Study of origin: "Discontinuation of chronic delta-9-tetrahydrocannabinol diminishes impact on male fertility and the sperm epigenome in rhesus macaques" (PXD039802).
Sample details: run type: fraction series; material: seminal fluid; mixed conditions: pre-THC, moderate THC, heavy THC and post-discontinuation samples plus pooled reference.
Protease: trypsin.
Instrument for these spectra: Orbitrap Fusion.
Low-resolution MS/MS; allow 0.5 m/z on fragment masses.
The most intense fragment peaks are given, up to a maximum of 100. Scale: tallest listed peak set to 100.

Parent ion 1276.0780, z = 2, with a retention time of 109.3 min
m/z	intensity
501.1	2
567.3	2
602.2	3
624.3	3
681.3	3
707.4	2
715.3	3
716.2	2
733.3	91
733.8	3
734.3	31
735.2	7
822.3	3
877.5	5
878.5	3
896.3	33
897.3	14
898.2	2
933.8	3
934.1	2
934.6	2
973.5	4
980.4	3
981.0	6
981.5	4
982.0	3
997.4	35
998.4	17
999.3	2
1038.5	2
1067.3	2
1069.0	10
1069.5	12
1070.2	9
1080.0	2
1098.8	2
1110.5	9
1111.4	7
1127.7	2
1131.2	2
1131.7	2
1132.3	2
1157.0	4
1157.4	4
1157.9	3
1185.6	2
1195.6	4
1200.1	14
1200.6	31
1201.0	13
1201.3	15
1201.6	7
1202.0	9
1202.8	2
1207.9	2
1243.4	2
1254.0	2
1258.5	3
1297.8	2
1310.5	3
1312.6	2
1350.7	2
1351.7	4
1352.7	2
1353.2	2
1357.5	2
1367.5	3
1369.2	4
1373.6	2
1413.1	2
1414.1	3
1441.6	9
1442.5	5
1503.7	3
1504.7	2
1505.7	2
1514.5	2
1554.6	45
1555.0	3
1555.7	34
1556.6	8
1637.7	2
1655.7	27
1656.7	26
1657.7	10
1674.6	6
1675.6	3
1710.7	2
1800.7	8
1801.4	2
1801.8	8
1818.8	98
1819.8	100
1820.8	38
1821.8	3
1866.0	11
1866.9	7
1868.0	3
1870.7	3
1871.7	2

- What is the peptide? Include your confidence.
  [+304.2071]-DFNPVC[+57.0215]GTDMITYPNEC[+57.0215]TL
Match probability: 0.99

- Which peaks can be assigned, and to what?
  b2	567.3
b3	681.3
y6-H2O	715.3
y6	733.3
b5	877.5
b5 isotope	878.5
y7	896.3
y7 isotope	897.3
y8-NH3	980.4
y8	997.4
y8 isotope	998.4
y9	1110.5
y9 isotope	1111.4
b8	1195.6
b9	1310.5
b10	1441.6
b10 isotope	1442.5
y13	1514.5
b11	1554.6
b12-H2O	1637.7
b12	1655.7
b12 isotope	1656.7
y14	1674.6
y14 isotope	1675.6
b13-H2O	1800.7
b13	1818.8
b13 isotope	1819.8
y16	1870.7
y16 isotope	1871.7

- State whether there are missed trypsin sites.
  Zero missed sites.

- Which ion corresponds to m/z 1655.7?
  That peak, m/z 1655.7, is b12: the first 12 residues (DFNPVCGTDMIT), charge 1+.